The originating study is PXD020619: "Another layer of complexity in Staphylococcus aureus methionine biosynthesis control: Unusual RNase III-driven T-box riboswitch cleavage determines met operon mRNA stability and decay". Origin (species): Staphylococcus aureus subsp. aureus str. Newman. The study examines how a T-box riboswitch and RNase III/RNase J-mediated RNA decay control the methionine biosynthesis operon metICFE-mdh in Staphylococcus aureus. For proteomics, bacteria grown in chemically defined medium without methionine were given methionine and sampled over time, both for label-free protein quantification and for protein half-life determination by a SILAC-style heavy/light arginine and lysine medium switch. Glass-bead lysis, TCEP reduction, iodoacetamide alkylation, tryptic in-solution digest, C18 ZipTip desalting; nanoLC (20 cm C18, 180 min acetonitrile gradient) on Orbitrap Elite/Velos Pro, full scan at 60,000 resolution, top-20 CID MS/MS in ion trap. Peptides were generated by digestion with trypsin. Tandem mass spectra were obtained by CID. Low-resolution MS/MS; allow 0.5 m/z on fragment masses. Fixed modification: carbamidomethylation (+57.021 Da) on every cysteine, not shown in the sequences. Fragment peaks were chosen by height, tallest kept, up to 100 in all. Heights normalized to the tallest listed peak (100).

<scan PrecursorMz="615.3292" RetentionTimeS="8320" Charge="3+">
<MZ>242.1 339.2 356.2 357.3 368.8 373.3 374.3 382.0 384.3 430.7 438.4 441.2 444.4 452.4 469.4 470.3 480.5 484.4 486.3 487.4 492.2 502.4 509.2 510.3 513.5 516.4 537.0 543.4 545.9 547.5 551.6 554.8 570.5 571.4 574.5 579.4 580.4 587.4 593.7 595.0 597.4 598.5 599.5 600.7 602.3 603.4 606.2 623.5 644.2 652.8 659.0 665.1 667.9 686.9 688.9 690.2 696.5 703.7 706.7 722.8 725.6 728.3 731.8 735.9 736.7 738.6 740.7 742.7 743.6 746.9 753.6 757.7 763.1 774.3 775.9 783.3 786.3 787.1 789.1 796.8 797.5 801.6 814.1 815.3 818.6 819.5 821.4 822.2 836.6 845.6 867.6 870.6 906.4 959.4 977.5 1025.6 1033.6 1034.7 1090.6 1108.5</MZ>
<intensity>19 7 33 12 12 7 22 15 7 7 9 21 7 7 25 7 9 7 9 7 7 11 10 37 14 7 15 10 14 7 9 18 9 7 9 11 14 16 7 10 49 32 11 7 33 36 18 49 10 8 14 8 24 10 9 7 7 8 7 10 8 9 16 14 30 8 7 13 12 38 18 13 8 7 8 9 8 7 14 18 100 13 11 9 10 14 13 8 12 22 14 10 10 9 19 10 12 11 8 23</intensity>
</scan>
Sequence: SYTPQEISAMILQNLK[Label:13C(6)15N(2)], confident, 99%
Mods: a heavy SILAC label on K16; Elemental formula: C75[13C]6H134N18[15N]2O26S; Mass error: +0.9 ppm; Cleavages seen: 9 of 15; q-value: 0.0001; Organism: Staphylococcus aureus; Observed mass: 1842.966 Da; Order not shown by the fragments: S1-Y2, P4-I7, Q13-L15
Interpreted peaks:
510.3 → y4
623.5 → y5
736.7 → y6
867.6 → y7
1025.6 → y9
513.5 → y9²⁺
746.9 → y13²⁺
797.5 → y14²⁺
819.5 → b7
906.4 → b8
977.5 → b9
1108.5 → b10
554.8 → b10²⁺
667.9 → b12²⁺
845.6 → b15²⁺
602.3 → b11-H2O²⁺